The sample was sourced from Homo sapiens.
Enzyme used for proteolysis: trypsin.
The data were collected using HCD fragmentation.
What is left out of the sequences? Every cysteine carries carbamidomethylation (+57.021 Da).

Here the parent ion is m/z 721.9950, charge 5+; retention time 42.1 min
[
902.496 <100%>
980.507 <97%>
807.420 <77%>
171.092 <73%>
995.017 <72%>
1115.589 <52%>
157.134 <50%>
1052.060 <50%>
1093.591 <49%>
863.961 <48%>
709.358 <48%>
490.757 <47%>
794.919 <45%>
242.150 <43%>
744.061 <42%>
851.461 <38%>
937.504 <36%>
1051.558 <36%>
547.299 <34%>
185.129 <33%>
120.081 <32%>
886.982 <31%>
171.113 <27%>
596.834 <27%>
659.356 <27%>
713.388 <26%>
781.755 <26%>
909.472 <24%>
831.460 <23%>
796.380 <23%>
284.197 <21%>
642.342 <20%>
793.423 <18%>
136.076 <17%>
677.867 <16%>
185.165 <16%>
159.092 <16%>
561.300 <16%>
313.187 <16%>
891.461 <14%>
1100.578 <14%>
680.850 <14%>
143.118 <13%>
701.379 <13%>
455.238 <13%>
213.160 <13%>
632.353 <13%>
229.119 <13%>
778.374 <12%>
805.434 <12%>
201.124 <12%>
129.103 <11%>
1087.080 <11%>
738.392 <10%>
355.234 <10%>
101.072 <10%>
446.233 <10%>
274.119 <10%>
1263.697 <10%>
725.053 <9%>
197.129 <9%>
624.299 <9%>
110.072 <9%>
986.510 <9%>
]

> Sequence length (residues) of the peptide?
The peptide is 35 residues long.

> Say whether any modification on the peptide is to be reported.
None.

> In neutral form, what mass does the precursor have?
Evaluating 5 × (m/z − 1.00728) gives 3604.939 Da.

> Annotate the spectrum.
H immonium 110.072 | y1-18 129.103 | Y immonium 136.076 | int VA-28 143.118 | int LA-28 157.134 | int VA 171.113 | int LA 185.129 | int LV-28 185.165 | int SL 201.124 | int LV 213.160 | int LD 229.119 | int ALG 242.150 | int ALV 284.197 | int ALGA 313.187 | int ALVA 355.234 | b8-18^2 446.233 | b8^2 455.238 | b9^2 490.757 | b10^2 547.299 | b11^2 596.834 | b12^2 632.353 | y6 659.356 | y13^2 677.867 | y20^3 701.379 | b6 709.358 | y14^2 713.388 | y21^3 725.053 | y22^3 744.061 | b7-18 778.374 | y23^3 781.755 | y15^2 794.919 | b7 796.380 | y24^3 805.434 | y16^2 851.461 | y17^2 886.982 | b8-18 891.461 | b8 909.472 | y18^2 937.504 | b9 980.507 | y19-17^2 986.510 | y19^2 995.017 | y20^2 1051.558 | y20^2 iso1 1052.060 | y21^2 1087.080 | b10 1093.591 | y22^2 1115.589 | b12 1263.697

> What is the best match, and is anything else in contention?
LHLETDSLALVALGALDTALYAAGSKSHKPLNMGK
How sure: 99%

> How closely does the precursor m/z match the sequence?
The calculated m/z is 721.9930, so the error is +2.7 ppm.

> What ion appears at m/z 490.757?
mz=490.757; ion=b9^2; description=the first 9 residues (LHLETDSLA), charge 2+